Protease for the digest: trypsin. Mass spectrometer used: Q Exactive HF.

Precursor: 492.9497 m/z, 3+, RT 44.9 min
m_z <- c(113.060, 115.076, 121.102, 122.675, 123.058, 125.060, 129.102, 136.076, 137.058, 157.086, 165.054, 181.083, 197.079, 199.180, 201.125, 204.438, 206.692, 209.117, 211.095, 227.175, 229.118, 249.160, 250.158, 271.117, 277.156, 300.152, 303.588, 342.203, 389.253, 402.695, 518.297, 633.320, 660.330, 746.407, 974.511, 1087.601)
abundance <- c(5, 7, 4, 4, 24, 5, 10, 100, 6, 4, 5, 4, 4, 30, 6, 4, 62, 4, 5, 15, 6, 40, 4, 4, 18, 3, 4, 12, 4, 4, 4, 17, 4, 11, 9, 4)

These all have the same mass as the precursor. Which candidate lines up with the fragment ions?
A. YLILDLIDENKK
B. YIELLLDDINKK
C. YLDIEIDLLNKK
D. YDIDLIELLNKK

Candidate A, YLILDLIDENKK. b and y ions that find a matching peak: 7 for A, 2 for B, 2 for C and 1 for D.

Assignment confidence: confident
Identified fragments: 129.10 y1-H2O, 136.08 Y immonium, 199.18 int(LI-CO), 201.13 int(LD-CO), 227.18 int(LI), 229.12 int(LD), 249.16 a2, 277.16 b2, 342.20 int(ILD), 389.25 y3, 518.30 y4, 633.32 y5, 746.41 y6, 974.51 y8, 1087.60 y9